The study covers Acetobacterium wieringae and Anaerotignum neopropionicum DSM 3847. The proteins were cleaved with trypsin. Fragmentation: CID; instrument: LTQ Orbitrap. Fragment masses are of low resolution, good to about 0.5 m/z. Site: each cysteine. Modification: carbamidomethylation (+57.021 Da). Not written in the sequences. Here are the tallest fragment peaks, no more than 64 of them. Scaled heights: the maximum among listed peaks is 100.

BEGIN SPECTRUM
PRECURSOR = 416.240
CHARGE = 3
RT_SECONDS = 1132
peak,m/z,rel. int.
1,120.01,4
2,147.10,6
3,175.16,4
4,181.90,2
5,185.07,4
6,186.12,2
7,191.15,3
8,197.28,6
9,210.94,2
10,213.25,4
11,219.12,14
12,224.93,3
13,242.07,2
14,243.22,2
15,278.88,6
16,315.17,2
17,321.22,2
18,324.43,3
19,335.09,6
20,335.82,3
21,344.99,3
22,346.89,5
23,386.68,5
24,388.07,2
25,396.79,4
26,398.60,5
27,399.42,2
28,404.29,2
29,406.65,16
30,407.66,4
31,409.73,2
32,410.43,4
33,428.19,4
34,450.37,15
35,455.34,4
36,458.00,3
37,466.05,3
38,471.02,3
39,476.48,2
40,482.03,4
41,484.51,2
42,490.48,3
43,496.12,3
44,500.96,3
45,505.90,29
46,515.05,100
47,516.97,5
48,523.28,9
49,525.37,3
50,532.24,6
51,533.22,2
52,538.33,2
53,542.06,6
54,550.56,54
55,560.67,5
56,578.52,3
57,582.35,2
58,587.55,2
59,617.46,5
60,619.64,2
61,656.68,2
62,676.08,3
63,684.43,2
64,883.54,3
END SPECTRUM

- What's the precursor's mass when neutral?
  The calculation (m/z − 1.00728) × 3 returns 1245.698 Da.

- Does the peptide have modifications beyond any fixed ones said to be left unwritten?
  No modification to report.

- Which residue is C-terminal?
  K, lysine.

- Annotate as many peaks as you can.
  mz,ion
147.10,y1
428.19,y4
278.88,y5^2
515.05,y9^2
550.56,y10^2
219.12,b2
505.90,y9-H2O^2
191.15,a2

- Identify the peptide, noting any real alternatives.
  {"FAETEIKPIAK": "99%"}

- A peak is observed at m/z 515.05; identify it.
  m/z 515.05 is identified as y9^2, representing the last 9 residues (ETEIKPIAK), charge 2+.

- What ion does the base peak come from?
  Ion: y9^2. m/z: 515.05. Corresponds to the last 9 residues (ETEIKPIAK), charge 2+.

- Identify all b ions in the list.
  b2.